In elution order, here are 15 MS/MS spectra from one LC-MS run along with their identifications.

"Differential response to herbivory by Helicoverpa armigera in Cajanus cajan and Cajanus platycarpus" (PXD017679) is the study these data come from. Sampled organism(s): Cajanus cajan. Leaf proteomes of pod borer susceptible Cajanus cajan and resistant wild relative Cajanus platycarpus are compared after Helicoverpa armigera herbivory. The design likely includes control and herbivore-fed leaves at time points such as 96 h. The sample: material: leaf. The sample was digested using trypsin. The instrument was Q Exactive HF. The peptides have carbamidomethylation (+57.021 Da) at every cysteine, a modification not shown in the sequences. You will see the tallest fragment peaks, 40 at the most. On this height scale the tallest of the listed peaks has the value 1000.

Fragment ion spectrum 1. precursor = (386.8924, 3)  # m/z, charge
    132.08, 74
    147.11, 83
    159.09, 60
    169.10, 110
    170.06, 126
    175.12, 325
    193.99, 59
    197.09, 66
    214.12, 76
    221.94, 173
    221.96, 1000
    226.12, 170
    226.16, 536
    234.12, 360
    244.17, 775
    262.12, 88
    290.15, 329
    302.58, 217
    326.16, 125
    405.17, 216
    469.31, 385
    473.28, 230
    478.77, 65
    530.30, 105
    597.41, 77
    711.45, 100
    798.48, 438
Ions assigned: y1 (147.11) | y2 (244.17) | y4 (469.31) | y5 (597.41) | y6 (711.45) | y7 (798.48) | y8++ (473.28) | y9++ (530.30) | b2 (214.12) | y2-H2O (226.16) | b2-NH3 (197.09)
Proposed sequence: VNFSNKPKPK (firm, 99%)
Bonds covered: 8 of 9 | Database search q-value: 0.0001 | Species: Cajanus cajan

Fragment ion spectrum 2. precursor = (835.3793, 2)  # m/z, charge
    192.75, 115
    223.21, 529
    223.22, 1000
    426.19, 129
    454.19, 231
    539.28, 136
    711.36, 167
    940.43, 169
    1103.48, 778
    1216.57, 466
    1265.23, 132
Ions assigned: y6 (711.36) | y8 (940.43) | y9 (1103.48) | y10 (1216.57) | b4 (454.19) | a4 (426.19)
Proposed sequence: ANMHIYNDEHAQAR (good, 90%)
Bonds covered: 4 of 13 | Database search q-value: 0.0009

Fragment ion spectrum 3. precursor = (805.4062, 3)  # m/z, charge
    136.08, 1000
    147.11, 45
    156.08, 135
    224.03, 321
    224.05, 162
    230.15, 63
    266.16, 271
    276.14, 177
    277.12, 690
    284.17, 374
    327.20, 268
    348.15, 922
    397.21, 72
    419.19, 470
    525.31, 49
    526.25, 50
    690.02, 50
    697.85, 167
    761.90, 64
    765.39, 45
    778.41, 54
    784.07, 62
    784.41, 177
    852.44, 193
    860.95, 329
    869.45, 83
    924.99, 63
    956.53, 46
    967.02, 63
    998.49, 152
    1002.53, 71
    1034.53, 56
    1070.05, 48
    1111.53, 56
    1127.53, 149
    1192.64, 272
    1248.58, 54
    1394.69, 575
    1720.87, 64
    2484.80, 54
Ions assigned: y1 (147.11) | y2 (284.17) | y4 (525.31) | y7 (869.45) | y8 (998.49) | y9 (1127.53) | y12 (1394.69) | y12++ (697.85) | y13++ (761.90) | y15 (1720.87) | y15++ (860.95) | y16++ (924.99) | b2 (277.12) | b3 (348.15) | b4 (419.19) | y2-H2O (266.16) | y6-NH3 (765.39) | parent-CH4SO+++ (784.07) | int(TK) (230.15) | int(M(ox)K) (276.14) | int(KPT) (327.20) | int(PGLE) (397.21) | int(PGLEE) (526.25) | imm(Y) (136.08)
Proposed sequence: (ac)-AYAAM(ox)KPTKPGLEESQEQIHK (firm, 99%)
Bonds covered: 13 of 20 | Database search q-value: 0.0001 | Species: Cajanus cajan

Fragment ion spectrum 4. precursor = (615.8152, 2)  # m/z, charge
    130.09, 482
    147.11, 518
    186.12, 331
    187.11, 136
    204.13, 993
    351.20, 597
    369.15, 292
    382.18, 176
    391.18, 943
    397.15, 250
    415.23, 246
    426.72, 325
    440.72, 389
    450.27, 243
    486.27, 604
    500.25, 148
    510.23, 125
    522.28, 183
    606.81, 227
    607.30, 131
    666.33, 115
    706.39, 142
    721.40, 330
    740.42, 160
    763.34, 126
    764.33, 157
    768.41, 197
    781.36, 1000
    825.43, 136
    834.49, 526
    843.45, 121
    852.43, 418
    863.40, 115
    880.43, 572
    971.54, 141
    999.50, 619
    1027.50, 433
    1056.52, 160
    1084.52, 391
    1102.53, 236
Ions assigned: y1 (147.11) | y2 (204.13) | y3 (351.20) | y4 (450.27) | y6 (721.40) | y7 (834.49) | y8 (971.54) | y8++ (486.27) | b4 (397.15) | b5 (510.23) | b6 (666.33) | b7 (781.36) | b7++ (391.18) | b8 (880.43) | b8++ (440.72) | b9 (1027.50) | b10 (1084.52) | y1-NH3 (130.09) | y2-H2O (186.12) | y2-NH3 (187.11) | b7-H2O (763.34) | b7-NH3 (764.33) | b7-H2O++ (382.18) | b8-NH3 (863.40) | a4 (369.15) | a8 (852.43) | a9 (999.50) | a10 (1056.52) | parent-H2O++ (606.81) | parent-NH3++ (607.30) | int(DHLR) (522.28)
Proposed sequence: GSDHLRDVFGK (firm, 99%)
Bonds covered: 8 of 10 | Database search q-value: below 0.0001

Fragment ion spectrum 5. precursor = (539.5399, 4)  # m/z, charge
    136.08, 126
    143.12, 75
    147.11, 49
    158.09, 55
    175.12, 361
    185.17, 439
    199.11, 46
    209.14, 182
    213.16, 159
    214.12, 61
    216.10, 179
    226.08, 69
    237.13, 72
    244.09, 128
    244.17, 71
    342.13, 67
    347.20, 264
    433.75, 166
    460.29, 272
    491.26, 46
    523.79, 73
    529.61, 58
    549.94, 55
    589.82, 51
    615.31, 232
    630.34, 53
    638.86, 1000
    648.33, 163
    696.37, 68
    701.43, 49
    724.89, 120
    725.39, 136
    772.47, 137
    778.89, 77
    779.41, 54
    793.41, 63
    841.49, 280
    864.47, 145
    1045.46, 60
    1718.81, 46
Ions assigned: y1 (175.12) | y7++ (433.75) | y8++ (491.26) | y11++ (638.86) | y12++ (696.37) | y13++ (724.89) | y14++ (793.41) | y17+++ (615.31) | y18+++ (648.33) | b2 (213.16) | y1-NH3 (158.09) | y11-NH3++ (630.34) | a2 (185.17) | y13++ iso1 (725.39)
Proposed sequence: VLVSGNHGDPVVDRGHELVR (good, 90%)
Bonds covered: 9 of 19 | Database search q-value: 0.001 | Species: Cajanus cajan

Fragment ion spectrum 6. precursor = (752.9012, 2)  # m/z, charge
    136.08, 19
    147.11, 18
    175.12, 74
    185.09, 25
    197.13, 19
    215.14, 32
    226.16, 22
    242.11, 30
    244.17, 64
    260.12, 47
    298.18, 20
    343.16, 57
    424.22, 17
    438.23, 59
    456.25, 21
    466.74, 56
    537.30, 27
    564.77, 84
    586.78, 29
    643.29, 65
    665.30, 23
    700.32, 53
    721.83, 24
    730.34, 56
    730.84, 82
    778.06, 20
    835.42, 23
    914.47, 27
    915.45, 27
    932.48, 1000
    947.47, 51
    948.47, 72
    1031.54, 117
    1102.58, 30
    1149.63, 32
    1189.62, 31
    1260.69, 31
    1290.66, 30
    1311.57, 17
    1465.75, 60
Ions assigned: y1 (175.12) | y8 (835.42) | y9 (932.48) | y9++ (466.74) | y10 (1031.54) | y11 (1102.58) | y12 (1189.62) | y13 (1290.66) | b2 (215.14) | y9-H2O (914.47) | y9-NH3 (915.45) | b2-H2O (197.13) | b3-H2O (298.18) | b5-H2O (456.25) | int(PS) (185.09) | int(TSA-H2O) (242.11) | int(TSA) (260.12)
Proposed sequence: LTTSAVPSSQSLASR (firm, 99%)
Bonds covered: 7 of 14 | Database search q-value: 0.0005 | Species: Cajanus cajan

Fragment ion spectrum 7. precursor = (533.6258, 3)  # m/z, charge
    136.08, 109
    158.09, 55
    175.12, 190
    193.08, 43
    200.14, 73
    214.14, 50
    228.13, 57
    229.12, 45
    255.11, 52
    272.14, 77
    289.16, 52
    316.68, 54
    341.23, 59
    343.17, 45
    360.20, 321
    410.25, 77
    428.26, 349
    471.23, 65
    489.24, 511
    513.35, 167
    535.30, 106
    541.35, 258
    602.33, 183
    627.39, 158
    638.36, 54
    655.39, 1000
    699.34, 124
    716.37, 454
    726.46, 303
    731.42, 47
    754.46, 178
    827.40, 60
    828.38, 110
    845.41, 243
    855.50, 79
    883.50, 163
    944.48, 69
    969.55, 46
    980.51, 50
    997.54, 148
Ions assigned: y1 (175.12) | y2 (289.16) | y3 (360.20) | y4 (489.24) | y5 (602.33) | y6 (716.37) | y7 (845.41) | y8 (944.48) | b3 (341.23) | b4 (428.26) | b5 (541.35) | b6 (655.39) | b7 (754.46) | b8 (883.50) | b9 (997.54) | y1-NH3 (158.09) | y2-NH3 (272.14) | y3-NH3 (343.17) | y4-H2O (471.23) | y6-NH3 (699.34) | y7-H2O (827.40) | y7-NH3 (828.38) | b4-H2O (410.25) | b6-NH3 (638.36) | b9-NH3 (980.51) | a5 (513.35) | a6 (627.39) | a7 (726.46) | a8 (855.50) | a9 (969.55) | int(IN-CO) (200.14) | int(IN) (228.13) | int(VE) (229.12)
Proposed sequence: RLASINVENIEANR (firm, 99%)
Bonds covered: 11 of 13 | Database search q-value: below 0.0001

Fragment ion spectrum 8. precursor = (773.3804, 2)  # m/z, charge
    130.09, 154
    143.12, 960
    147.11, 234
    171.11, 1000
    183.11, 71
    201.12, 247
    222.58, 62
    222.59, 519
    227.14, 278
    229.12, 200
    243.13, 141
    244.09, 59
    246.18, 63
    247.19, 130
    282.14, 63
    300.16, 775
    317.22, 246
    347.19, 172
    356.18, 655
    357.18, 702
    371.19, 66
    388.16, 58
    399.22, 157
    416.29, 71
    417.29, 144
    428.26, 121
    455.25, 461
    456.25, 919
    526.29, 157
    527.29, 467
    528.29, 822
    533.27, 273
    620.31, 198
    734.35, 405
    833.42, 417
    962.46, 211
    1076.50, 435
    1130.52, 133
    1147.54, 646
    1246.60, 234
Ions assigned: y1 (147.11) | y3 (347.19) | y4 (533.27) | y5 (620.31) | y6 (734.35) | y7 (833.42) | y8 (962.46) | y9 (1076.50) | y10 (1147.54) | y11 (1246.60) | b2 (171.11) | b3 (300.16) | b4 (399.22) | y1-NH3 (130.09) | y10-NH3 (1130.52) | b3-H2O (282.14) | a2 (143.12) | int(VE-CO) (201.12) | int(VE) (229.12) | int(NE) (244.09) | int(NSW) (388.16)
Proposed sequence: AVEVANEVNSWAEK (firm, 99%)
Bonds covered: 11 of 13 | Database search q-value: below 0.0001 | Species: Cajanus cajan

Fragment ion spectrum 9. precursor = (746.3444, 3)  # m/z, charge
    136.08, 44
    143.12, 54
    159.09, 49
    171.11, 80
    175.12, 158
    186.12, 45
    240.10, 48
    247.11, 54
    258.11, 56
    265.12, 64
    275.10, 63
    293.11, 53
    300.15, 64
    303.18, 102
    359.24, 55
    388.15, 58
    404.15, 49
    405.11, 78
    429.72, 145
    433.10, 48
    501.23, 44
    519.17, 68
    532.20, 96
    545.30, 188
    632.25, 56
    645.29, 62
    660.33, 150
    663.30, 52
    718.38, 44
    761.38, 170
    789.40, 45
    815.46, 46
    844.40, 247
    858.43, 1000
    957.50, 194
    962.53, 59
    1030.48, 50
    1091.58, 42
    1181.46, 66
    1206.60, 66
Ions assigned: y1 (175.12) | y2 (303.18) | y4 (545.30) | y5 (660.33) | y6 (761.38) | y7 (858.43) | y7++ (429.72) | y8 (957.50) | y15++ (844.40) | b2 (293.11) | b5 (663.30) | b10 (1181.46) | b2-H2O (275.10) | b3-H2O (404.15) | b4-H2O (532.20) | b5-H2O (645.29) | a2 (265.12) | int(EQ-H2O) (240.10) | int(EQ) (258.11) | imm(Y) (136.08)
Proposed sequence: EYEQLSDSNDVVPTDLEQR (firm, 99%)
Bonds covered: 11 of 18 | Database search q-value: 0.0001 | Species: Cajanus cajan

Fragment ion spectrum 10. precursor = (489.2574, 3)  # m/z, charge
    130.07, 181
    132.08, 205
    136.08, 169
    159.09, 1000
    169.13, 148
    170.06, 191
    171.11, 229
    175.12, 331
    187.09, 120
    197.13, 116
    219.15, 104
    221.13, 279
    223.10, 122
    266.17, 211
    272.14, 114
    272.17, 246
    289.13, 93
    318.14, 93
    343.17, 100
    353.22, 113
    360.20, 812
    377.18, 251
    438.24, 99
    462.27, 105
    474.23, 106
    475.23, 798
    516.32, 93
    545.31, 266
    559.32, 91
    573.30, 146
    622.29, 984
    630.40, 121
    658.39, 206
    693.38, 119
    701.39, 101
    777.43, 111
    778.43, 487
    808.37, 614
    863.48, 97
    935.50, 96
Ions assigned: y1 (175.12) | y3 (360.20) | y4 (475.23) | y5 (622.29) | y6 (808.37) | b4 (462.27) | b5 (559.32) | b6 (658.39) | y2-NH3 (272.14) | y3-NH3 (343.17) | a6 (630.40) | int(PV-CO) (169.13) | int(PV) (197.13) | int(GYP) (318.14) | imm(Y) (136.08) | imm(W) (159.09)
Proposed sequence: IKGYPVWFDANR (firm, 99%)
Bonds covered: 7 of 11 | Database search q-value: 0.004 | Species: Cajanus cajan

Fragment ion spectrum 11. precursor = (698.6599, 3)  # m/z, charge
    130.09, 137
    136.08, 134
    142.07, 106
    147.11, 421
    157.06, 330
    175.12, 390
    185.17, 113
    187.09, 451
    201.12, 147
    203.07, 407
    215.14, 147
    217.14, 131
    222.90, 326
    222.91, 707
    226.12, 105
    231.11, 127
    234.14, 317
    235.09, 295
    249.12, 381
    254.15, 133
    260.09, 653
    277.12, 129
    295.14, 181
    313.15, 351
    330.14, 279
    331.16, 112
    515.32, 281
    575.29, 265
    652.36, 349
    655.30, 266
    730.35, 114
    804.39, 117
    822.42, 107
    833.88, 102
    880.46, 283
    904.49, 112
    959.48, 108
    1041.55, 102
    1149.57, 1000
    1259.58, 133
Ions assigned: y1 (147.11) | y2 (234.14) | y5 (515.32) | y7 (822.42) | y8 (959.48) | y11 (1259.58) | y13++ (730.35) | b2 (203.07) | b3 (260.09) | y1-NH3 (130.09) | y4-NH3++ (201.12)
Proposed sequence: SDGVEFTVNEGHFCPALSK (firm, 99%)
Bonds covered: 9 of 18 | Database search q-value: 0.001 | Species: Cajanus cajan

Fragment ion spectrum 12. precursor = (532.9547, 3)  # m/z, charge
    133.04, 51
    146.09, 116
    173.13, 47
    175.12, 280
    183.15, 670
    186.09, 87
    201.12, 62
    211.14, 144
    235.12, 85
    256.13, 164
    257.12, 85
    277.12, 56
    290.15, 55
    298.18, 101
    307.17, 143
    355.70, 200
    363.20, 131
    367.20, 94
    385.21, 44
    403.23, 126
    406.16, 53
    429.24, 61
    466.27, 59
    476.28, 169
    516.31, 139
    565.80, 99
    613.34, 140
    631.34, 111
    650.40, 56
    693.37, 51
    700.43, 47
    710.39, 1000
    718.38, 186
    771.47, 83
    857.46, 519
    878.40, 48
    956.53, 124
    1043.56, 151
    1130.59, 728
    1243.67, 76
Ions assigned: y1 (175.12) | y3 (363.20) | y4 (476.28) | y5 (613.34) | y5++ (307.17) | y6 (710.39) | y6++ (355.70) | y7 (857.46) | y7++ (429.24) | y8 (956.53) | y9 (1043.56) | y10 (1130.59) | y10++ (565.80) | y11 (1243.67) | b3 (257.12) | y6-NH3 (693.37) | int(IS-CO) (173.13) | int(PI-CO) (183.15) | int(GQ) (186.09) | int(IS) (201.12) | int(PI) (211.14) | int(PH) (235.12) | int(PIS) (298.18) | int(PISS) (385.21)
Proposed sequence: AGQPISSVFPHLSTR (firm, 99%)
Bonds covered: 11 of 14 | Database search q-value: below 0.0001 | Species: Cajanus cajan
Apparently also in the isolation window: AKFEELCSDLLDR (3+), giving y2 (290.15) | y3 (403.23) | y4 (516.31) | y5 (631.34) | b6 (718.38) | b7 (878.40)

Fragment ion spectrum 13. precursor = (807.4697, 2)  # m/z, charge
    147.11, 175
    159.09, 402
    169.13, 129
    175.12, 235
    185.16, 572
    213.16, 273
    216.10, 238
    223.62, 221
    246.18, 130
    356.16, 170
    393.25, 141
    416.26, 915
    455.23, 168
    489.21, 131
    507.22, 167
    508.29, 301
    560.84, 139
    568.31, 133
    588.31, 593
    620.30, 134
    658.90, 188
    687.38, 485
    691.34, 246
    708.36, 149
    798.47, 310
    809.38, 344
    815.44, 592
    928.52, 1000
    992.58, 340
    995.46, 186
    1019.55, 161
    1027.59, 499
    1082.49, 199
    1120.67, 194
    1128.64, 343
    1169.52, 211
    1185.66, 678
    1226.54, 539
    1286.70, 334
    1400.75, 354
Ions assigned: y1 (147.11) | y2 (246.18) | y3 (393.25) | y10 (992.58) | y11 (1120.67) | y11++ (560.84) | y13++ (658.90) | b11-H2O (1019.55)
Proposed sequence: EPAPVKGGTSIIAFVK (good, 90%)
Bonds covered: 6 of 15 | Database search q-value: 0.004 | Species: Cajanus cajan
Apparently also in the isolation window: IVNTGTVLQVGDGIAR (2+), giving y1 (175.12) | b2 (213.16) | y4 (416.26) | y6 (588.31) | y7 (687.38) | b8 (798.47) | y8 (815.44) | y9 (928.52) | y10 (1027.59) | y11 (1128.64) | y12 (1185.66) | y13 (1286.70) | y14 (1400.75)

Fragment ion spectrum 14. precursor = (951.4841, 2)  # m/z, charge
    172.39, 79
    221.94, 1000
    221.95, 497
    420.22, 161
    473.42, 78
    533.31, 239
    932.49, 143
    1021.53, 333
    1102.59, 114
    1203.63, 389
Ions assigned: y3 (420.22) | y4 (533.31) | y8 (932.49) | y10 (1102.59) | y11 (1203.63)
Proposed sequence: LDDQNLTGIDGQVLWSK (good, 90%)
Bonds covered: 5 of 16 | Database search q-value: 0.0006 | Species: Cajanus cajan

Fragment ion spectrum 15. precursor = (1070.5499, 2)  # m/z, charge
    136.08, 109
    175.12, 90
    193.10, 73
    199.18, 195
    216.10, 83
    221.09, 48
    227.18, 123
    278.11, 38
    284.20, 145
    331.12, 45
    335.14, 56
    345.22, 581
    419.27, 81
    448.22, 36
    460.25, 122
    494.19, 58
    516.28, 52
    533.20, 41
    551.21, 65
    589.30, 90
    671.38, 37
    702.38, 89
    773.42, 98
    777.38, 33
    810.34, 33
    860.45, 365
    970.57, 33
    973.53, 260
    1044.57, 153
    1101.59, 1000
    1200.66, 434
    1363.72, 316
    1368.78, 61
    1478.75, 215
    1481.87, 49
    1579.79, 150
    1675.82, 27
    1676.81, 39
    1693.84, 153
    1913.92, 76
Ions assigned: y1 (175.12) | y3 (345.22) | y4 (460.25) | y5 (589.30) | y6 (702.38) | y7 (773.42) | y8 (860.45) | y9 (973.53) | y10 (1044.57) | y11 (1101.59) | y12 (1200.66) | y13 (1363.72) | y14 (1478.75) | y15 (1579.79) | y16 (1693.84) | y18 (1913.92) | b2 (227.18) | b3 (284.20) | b7 (777.38) | y16-H2O (1675.82) | y16-NH3 (1676.81) | a2 (199.18) | int(GY-CO) (193.10) | int(NT) (216.10) | int(GY) (221.09) | int(YN) (278.11) | int(NTD) (331.12) | int(GYN) (335.14) | int(IGYN) (448.22) | int(YNTD) (494.19) | imm(Y) (136.08)
Proposed sequence: LIGYNTDYVGAISAIEDGLR (firm, 99%)
Bonds covered: 17 of 19 | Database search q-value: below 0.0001